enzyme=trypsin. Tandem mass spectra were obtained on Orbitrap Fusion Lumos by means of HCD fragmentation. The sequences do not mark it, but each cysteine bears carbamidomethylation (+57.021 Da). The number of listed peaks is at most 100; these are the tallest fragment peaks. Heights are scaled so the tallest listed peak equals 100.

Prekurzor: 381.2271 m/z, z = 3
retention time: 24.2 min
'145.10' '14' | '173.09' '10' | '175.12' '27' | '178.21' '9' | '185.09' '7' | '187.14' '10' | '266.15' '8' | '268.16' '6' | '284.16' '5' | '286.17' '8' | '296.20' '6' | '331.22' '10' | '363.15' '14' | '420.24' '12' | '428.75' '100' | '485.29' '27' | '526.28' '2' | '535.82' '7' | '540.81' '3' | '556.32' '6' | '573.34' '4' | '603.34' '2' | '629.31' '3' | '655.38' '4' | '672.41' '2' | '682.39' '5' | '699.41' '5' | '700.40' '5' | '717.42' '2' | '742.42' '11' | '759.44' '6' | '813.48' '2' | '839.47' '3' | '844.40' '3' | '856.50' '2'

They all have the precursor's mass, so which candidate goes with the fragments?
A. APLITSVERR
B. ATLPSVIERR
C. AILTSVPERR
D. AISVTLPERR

ATLPSVIERR, option B. Matched b and y ion counts: 3 for A, 10 for B, 3 for C and 3 for D.

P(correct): 99%
Peaks accounted for: 428.75 is y7^2+, 485.29 is y8^2+, 175.12 is y1, 145.10 is a2, 420.24 is y7-NH3^2+, 742.42 is y6-NH3, 173.09 is b2, 331.22 is y2, 286.17 is y7^3+, 266.15 is int(PSV-H2O), 185.09 is int(PS), 535.82 is y9^2+, 556.32 is y4-NH3, 268.16 is b3-H2O, 759.44 is y6, 284.16 is int(PSV), 682.39 is int(PSVIER), 573.34 is y4, 655.38 is y5-NH3, 839.47 is y7-NH3, 526.28 is int(PSVIE), 672.41 is y5, 856.50 is y7